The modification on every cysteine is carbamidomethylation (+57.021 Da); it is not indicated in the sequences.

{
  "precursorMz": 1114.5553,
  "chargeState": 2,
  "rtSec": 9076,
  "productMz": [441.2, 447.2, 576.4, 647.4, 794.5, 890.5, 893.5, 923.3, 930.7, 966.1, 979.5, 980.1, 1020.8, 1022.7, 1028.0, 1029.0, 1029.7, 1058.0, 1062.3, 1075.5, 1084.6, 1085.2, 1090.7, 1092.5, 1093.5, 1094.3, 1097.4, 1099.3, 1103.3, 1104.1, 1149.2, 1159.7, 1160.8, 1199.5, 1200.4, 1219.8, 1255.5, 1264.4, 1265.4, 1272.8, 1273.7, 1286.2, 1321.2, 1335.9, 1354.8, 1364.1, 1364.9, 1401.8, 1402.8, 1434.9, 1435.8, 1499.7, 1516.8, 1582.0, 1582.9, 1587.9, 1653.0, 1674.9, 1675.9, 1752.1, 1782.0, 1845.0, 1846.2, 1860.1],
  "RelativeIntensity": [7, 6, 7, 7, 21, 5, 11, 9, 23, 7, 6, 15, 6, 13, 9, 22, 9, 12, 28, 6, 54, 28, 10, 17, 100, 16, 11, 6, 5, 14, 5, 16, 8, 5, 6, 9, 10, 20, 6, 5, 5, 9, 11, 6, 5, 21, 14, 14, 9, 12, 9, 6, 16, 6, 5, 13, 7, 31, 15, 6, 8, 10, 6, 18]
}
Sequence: (carb)-QVLGLSADELHEVFAEWNK 85%; or something else 15%
Molecular formula: C100H150N26O32
Calculated monoisotopic mass: 2227.0909 Da
Bonds covered: 16 of 18
Protein's organism: Bacillus subtilis
Order not fixed by the main ion series: W17-K19
Explained peaks: 447.2 is y3, 576.4 is y4, 647.4 is y5, 794.5 is y6, 893.5 is y7, 1022.7 is y8, 1159.7 is y9, 1272.8 is y10, 1401.8 is y11, 1516.8 is y12, 1587.9 is y13, 1674.9 is y14, 1845.0 is y16, 923.3 is y16^2, 979.5 is y17^2, 1029.0 is y18^2, 441.2 is b4, 1335.9 is b12, 1434.9 is b13, 1582.0 is b14, 1653.0 is b15, 1782.0 is b16, 1499.7 is y12-NH3, 1160.8 is y9+i, 1273.7 is y10+i, 1402.8 is y11+i, 1435.8 is b13+i, 1582.9 is b14+i, 1675.9 is y14+i, 1846.2 is y16+i

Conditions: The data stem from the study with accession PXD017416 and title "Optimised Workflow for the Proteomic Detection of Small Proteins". The sample originates from Bacillus subtilis subsp. subtilis str. 168. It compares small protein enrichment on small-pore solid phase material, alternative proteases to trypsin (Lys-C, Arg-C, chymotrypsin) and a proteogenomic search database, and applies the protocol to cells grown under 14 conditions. Cleaved with trypsin. Fragmentation mode: CID. MS2 resolution: low (0.5 m/z tolerance).